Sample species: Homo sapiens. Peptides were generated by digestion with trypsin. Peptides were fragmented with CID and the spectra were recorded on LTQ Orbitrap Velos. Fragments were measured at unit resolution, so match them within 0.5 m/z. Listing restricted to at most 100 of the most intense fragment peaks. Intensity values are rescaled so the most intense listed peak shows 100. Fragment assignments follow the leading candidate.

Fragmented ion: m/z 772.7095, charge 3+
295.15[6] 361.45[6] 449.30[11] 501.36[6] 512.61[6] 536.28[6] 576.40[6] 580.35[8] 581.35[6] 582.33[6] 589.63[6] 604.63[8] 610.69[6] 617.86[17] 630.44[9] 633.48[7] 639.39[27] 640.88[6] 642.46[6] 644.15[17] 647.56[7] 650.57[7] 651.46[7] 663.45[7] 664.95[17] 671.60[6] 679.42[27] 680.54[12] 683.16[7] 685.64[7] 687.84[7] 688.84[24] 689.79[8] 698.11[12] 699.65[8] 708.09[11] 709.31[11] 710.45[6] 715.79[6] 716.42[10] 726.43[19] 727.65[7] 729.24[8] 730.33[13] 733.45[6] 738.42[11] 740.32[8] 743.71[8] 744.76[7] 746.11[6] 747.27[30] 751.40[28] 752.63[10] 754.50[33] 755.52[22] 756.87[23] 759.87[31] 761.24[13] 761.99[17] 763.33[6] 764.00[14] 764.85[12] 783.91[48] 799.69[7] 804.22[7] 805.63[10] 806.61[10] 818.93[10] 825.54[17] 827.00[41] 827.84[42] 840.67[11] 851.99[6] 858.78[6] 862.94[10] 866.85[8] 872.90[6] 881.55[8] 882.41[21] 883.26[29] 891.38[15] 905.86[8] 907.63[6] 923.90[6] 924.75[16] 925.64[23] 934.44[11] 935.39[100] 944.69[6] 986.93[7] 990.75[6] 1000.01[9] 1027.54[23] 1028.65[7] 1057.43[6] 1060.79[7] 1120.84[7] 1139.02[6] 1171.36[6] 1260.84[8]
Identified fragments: 726.43 -> y6; 825.54 -> y7; 924.75 -> y8; 783.91 -> y15^2; 827.00 -> y16^2; 891.38 -> y17^2; 934.44 -> y18^2; 1027.54 -> y20^2; 449.30 -> b4; 536.28 -> b5; 751.40 -> b7; 733.45 -> b7-18
First choice: FN[+0.9840]GESQSPGESGTIVVTLNNHK
Assignment confidence: 0.90
PTMs: deamidation on N2
Elemental formula: C98H154N28O37
Calculated mass: 2315.1030 Da
Explained intensity: 19%
Cleavages seen: 8 of 21
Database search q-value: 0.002
Source protein: Sentrin-specific protease 5 (SENP5, Q96HI0)
Position in protein: 170-191